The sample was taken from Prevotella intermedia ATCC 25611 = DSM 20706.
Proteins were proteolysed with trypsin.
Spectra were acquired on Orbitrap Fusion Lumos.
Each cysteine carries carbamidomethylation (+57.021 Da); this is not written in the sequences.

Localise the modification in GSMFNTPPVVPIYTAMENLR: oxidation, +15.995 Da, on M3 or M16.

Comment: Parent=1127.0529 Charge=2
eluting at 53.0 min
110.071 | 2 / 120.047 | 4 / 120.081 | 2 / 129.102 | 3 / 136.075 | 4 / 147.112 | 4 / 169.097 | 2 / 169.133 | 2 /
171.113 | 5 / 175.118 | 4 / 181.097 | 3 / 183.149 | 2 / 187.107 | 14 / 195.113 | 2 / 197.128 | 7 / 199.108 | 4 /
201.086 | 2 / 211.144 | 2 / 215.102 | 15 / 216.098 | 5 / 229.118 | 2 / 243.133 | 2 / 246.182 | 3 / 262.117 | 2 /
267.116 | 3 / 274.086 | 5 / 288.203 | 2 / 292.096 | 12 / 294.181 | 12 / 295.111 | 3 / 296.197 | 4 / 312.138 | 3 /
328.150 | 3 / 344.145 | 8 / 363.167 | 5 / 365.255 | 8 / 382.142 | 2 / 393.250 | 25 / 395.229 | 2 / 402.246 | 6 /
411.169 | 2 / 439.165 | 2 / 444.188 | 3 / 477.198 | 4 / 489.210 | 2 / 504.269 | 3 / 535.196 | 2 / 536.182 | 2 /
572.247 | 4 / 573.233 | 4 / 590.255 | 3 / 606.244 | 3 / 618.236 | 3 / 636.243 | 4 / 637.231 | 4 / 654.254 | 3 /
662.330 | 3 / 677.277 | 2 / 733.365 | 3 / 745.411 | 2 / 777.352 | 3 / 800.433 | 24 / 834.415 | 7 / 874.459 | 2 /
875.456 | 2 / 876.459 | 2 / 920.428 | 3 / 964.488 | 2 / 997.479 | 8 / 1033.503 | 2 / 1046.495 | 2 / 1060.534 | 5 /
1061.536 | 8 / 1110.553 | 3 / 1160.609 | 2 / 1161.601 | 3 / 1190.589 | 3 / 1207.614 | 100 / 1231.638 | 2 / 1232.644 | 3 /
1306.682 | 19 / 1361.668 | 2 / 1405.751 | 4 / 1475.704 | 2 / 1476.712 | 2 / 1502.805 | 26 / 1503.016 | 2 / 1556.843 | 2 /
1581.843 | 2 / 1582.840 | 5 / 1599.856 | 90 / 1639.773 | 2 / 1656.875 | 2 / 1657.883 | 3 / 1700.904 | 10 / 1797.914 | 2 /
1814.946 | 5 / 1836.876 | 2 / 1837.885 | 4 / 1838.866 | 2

M3 accounts for y(10)+ at 1207.614, y(13)+ at 1502.805 and y(14)+ at 1599.856, which M16 cannot do. The site turns out to be M3: GSM(ox)FNTPPVVPIYTAMENLR.

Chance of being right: 0.99
Peaks accounted for: 175.118 [y(1)+], 288.203 [y(2)+], 402.246 [y(3)+], 662.330 [y(5)+], 733.365 [y(6)+], 834.415 [y(7)+], 997.479 [y(8)+], 1110.553 [y(9)+], 1207.614 [y(10)+], 1306.682 [y(11)+], 1405.751 [y(12)+], 1502.805 [y(13)+], 1599.856 [y(14)+], 800.433 [y(14)++], 1700.904 [y(15)+], 1814.946 [y(16)+], 292.096 [b(3)+], 439.165 [b(4)+], 654.254 [b(6)+], 1046.495 [b(10)+], 1190.589 [y(10)-NH3+], 1581.843 [y(14)-H2O+], 1582.840 [y(14)-NH3+], 1797.914 [y(16)-NH3+], 274.086 [b(3)-H2O+], 489.210 [b(5)-CH4SO+], 535.196 [b(5)-H2O+], 536.182 [b(5)-NH3+], 590.255 [b(6)-CH4SO+], 636.243 [b(6)-H2O+], 637.231 [b(6)-NH3+], 411.169 [a(4)+], 169.133 [int PV-CO], 171.113 [int TP-CO], 181.097 [int TP-H2O], 183.149 [int PI-CO], 195.113 [int PP], 197.128 [int PV], 199.108 [int TP], 211.144 [int PI], 216.098 [int NT], 262.117 [int FN], 267.116 [int M(ox)F-CO], 294.181 [int PPV], 295.111 [int M(ox)F], 296.197 [int PVV], 363.167 [int FNT], 382.142 [int SM(ox)F], 393.250 [int PPVV], 395.229 [int TPPV], 120.081 [immonium F], 136.075 [immonium Y]
Looks chimeric with: DVEAPTYDEAVWEQIEEVK (2+), giving 147.112 [y(1)+], 215.102 [b(2)+], 246.182 [y(2)+], 344.145 [b(3)+], 504.269 [y(4)+], 745.411 [y(6)+], 1060.534 [y(8)+]